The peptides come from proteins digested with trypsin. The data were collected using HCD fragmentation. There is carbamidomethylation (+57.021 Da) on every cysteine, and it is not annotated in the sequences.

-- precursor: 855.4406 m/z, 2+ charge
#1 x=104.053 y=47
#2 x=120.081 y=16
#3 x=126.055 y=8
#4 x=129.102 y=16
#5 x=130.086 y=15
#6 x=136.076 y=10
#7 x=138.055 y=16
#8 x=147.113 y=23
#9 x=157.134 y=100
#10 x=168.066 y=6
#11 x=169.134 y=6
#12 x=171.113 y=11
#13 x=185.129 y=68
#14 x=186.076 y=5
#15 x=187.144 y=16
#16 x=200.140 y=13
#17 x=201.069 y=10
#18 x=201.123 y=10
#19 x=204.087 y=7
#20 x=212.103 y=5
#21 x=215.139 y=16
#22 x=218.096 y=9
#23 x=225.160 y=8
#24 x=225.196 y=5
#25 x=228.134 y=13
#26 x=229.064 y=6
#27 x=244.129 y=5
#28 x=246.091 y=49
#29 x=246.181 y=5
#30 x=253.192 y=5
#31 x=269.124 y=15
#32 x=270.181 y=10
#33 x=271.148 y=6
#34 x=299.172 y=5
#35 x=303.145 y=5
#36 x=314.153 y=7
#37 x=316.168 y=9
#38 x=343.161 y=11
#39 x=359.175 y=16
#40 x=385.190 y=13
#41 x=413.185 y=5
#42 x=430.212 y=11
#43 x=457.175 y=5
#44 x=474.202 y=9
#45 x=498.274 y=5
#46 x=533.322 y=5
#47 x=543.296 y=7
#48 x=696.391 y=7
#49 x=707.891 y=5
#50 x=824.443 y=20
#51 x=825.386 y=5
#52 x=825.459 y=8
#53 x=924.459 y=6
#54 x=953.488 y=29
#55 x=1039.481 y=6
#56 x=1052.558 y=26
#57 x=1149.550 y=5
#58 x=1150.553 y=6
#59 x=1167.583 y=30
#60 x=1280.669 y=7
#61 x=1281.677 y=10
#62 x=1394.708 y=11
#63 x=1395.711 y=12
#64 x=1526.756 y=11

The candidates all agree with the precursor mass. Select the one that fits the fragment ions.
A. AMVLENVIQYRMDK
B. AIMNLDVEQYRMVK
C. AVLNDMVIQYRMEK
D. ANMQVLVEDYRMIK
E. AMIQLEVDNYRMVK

Final answer: B, AIMNLDVEQYRMVK. Ion types: b and y; matched: 3 for A, 14 for B, 2 for C, 1 for D and 6 for E.

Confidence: 99%
Matched peaks:
y1: 147.113
y2: 246.181
y4: 533.322
y5: 696.391
y6: 824.443
y7: 953.488
y8: 1052.558
y9: 1167.583
y10: 1280.669
y11: 1394.708
b2: 185.129
b3: 316.168
b4: 430.212
b5: 543.296
y1-H2O: 129.102
y1-NH3: 130.086
y9-NH3: 1150.553
b4-NH3: 413.185
a2: 157.134
NL-CO internal: 200.140
MN-CO internal: 218.096
NL internal: 228.134
MN internal: 246.091
NLD internal: 343.161
IMN internal: 359.175
MNLD internal: 474.202
imm(M): 104.053
imm(Y): 136.076
y10 isotope: 1281.677
y11 isotope: 1395.711